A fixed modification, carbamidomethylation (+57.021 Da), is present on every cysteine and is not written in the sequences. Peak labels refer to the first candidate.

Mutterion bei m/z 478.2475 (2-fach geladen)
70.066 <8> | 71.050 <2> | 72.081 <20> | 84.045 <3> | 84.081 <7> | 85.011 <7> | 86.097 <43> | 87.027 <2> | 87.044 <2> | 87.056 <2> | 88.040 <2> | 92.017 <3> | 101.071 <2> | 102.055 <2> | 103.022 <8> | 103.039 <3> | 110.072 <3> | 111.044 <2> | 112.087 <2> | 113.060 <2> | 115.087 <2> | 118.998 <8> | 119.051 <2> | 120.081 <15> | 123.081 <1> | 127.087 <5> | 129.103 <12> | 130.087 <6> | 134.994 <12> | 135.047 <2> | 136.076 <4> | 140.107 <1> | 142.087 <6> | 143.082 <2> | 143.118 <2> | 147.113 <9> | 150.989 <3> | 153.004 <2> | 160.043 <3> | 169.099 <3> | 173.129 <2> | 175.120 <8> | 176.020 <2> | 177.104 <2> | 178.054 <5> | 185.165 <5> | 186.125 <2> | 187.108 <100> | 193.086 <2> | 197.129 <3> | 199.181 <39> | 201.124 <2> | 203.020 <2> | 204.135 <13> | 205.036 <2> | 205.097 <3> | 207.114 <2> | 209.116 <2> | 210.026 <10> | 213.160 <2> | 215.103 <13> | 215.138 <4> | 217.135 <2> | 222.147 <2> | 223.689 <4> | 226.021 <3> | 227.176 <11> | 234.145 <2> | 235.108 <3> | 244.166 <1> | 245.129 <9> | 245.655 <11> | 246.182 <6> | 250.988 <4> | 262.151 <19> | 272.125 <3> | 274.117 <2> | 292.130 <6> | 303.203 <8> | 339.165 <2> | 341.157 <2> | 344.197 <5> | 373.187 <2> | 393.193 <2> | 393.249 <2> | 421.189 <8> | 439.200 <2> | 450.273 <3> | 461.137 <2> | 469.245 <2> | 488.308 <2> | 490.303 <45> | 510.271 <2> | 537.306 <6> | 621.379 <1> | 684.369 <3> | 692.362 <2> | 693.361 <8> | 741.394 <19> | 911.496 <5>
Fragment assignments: y_1 (147.11), y_2 (204.14), y_3 (303.20), y_4 (450.27), y_5 (537.31), y_6 (684.37), y_7 (741.39), b_2 (215.10), b_3 (272.13), y_1-18 (129.10), y_1-17 (130.09), y_2-18 (186.13), a_1 (88.04), a_2 (187.11), precursor-18^2 (469.25), internal GFS-18 (274.12), internal GFS (292.13), internal GFSF (439.20), imm V (72.08), imm K-17 (84.08), imm F (120.08)
Candidates, best first:
#1 DVGFSFVGK (0.99)
Modified residues: none; Precursor mass error: -0.7 ppm; Backbone bonds with an ion: 7 of 8; From protein: Phospholipid-transporting ATPase DNF1 (DNF1, P32660); Position in protein: 810-818; Taxon: Saccharomyces cerevisiae; Measured neutral mass: 954.480 Da; Order not fixed by the main ion series: D1-V2

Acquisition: Organisms in this study: Chlamydomonas reinhardtii and Saccharomyces cerevisiae. Conditions of this sample: material: cell lysate; medium: full medium with 2% glucose; extract: GFP-Trap co-immunoprecipitation, on-bead tryptic digest. The proteins had been digested by trypsin. The peptides were measured on Q Exactive HF. Fragments with a clear isotope pattern were recalculated as singly charged ions.